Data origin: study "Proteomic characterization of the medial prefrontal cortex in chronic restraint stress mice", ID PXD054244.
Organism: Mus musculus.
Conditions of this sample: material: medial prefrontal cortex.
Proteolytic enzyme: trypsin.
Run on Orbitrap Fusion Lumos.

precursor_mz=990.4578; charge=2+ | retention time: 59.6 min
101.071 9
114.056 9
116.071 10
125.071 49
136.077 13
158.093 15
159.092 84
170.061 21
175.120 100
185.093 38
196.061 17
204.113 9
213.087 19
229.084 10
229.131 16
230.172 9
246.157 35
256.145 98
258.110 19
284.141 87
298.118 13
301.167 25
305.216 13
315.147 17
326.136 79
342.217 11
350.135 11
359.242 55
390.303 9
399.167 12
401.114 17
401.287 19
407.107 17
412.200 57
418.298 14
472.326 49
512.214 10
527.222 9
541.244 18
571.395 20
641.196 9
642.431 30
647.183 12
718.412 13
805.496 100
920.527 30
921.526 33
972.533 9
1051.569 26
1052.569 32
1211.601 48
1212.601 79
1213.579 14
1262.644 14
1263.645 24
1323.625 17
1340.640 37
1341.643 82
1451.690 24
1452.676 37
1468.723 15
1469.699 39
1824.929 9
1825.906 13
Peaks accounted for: 101.071: Imm-Q, 114.056: b1, 136.077: Imm-Y, 158.093: y1-NH3, 159.092: Imm-W, 175.120: y1, 185.093: DP-CO internal, 213.087: DP internal, 229.084: b2, 229.131: y2-NH3, 246.157: y2, 256.145: PW-CO internal, 258.110: QE internal, 284.141: PW internal, 315.147: WQ internal, 326.136: b3, 342.217: y3-NH3, 350.135: DYA internal, 359.242: y3, 399.167: DPW internal, 407.107: C(+57.02)MD internal, 412.200: PWQ internal, 472.326: y4, 512.214: b4, 541.244: PWQE internal, 571.395: y5, 642.431: y6, 805.496: y7, 920.527: y8, 921.526: y8 isotope, 1051.569: y9, 1052.569: y9 isotope, 1211.601: y10, 1323.625: y11-NH3, 1340.640: y11
Suggested sequence: (+42.01)-ADPWQEC(+57.02)MDYAVILAR
Match probability: 99%
Chemical formula: C87H130N22O27S2
Calculated monoisotopic mass: 1978.8917 Da
Bonds covered: 15 of 15
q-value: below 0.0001
Organism: Mus musculus
Observed mass: 1978.901 Da
Order not fixed by the main ion series: none